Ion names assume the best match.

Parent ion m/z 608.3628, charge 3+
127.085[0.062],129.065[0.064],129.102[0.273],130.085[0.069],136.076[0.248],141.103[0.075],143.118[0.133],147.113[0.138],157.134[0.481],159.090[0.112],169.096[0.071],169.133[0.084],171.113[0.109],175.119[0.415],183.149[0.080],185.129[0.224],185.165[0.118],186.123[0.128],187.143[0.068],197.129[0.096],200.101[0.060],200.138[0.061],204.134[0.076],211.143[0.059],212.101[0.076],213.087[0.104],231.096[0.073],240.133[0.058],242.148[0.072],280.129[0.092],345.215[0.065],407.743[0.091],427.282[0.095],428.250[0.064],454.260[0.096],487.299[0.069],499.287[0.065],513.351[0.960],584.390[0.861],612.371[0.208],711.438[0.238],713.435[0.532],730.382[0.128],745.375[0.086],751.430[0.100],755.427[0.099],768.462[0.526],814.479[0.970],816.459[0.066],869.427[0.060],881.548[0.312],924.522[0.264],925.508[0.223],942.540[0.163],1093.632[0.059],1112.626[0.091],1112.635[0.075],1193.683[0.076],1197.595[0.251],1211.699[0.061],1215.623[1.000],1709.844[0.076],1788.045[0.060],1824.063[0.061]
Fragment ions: y1 +R = 175.12, y4 +PLK = 513.35, y5 +A = 584.39, y6 +E = 713.44, y7 +T = 814.48, y7++ = 407.74, y8 +Q = 942.54, y10 +GL = 1112.64, y11 +V = 1211.70, b1 +[+57.0215]-A = 129.07, b2 +L = 242.15, b4 +EK = 499.29, b5 +I = 612.37, b6 +V = 711.44, b7 +G = 768.46, b8 +L = 881.55, y3-NH3++ = 200.14, y8-H2O = 924.52, y8-NH3 = 925.51, y11-H2O = 1193.68, b7-NH3 = 751.43, b10-NH3 = 1093.63, int. AP-CO = 141.10, int. GL-CO = 143.12, int. AP = 169.10, int. GL = 171.11, int. PL-CO = 183.15, int. PL = 211.14, int. TE-H2O = 213.09, int. TE = 231.10
Candidate: [+57.0215]-ALEKIVGLQTEAPLKR
Confidence: 40%
Alternative assignments: ALEK[+57.0215]IVGLQTEAPLKR, probability 25%; ALE[+57.0215]KIVGLQTEAPLKR, probability 20%
The doubt is over which residue is modified.
Precursor neutral mass: 1822.067 Da

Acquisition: The sample material stems from Enterobacter cloacae. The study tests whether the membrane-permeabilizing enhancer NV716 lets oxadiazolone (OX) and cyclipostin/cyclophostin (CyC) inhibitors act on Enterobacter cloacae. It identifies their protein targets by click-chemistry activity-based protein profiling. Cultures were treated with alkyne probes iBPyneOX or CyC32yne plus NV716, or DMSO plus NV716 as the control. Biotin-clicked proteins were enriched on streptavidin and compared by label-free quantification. Recorded for this sample: strain: ATCC 23355; material: cell lysate; extract: streptavidin enrichment of click-labelled proteins. Cleaved with trypsin. Instrument = Q Exactive Plus. The software merged each recognised isotope cluster into one peak at charge 1.